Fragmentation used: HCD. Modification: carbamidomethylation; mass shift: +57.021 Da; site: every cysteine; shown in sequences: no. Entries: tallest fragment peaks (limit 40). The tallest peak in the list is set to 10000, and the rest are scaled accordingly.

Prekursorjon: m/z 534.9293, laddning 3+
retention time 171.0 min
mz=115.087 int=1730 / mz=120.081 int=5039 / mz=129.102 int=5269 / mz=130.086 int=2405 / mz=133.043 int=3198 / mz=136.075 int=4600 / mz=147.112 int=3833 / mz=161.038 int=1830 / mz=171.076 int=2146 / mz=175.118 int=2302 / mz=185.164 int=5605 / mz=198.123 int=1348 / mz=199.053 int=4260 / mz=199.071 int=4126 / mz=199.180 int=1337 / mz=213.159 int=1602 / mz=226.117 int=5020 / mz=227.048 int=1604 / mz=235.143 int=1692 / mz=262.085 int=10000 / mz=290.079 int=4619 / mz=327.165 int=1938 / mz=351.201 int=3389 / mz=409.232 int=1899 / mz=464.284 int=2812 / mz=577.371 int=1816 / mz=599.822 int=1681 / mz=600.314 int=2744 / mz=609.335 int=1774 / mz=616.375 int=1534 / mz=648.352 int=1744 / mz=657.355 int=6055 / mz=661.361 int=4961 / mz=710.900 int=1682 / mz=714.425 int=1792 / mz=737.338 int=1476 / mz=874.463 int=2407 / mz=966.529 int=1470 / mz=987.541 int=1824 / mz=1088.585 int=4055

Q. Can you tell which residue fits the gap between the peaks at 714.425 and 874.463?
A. The two peaks differ by 160.038; this matches cysteine (C) with carbamidomethylation, residue mass 160.031.

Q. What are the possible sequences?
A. CEPQTLCHILGFK - secure

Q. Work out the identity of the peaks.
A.
147.112 y1
351.201 y3
464.284 y4
577.371 y5
714.425 y6
874.463 y7
987.541 y8
1088.585 y9
657.355 y11²⁺
290.079 b2
129.102 y1-H2O
130.086 y1-NH3
599.822 y10-H2O²⁺
600.314 y10-NH3²⁺
648.352 y11-H2O²⁺
133.043 a1
262.085 a2
198.123 int. PQ-CO
226.117 int. PQ
327.165 int. PQT
737.338 int. PQTLCH
120.081 imm(F)

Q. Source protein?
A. THO complex subunit 2 (THOC2, Q8NI27), residues 239 to 251.

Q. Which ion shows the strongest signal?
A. The signal at m/z 262.085 is annotated a2: the first 2 residues (CE), charge 1+, minus CO.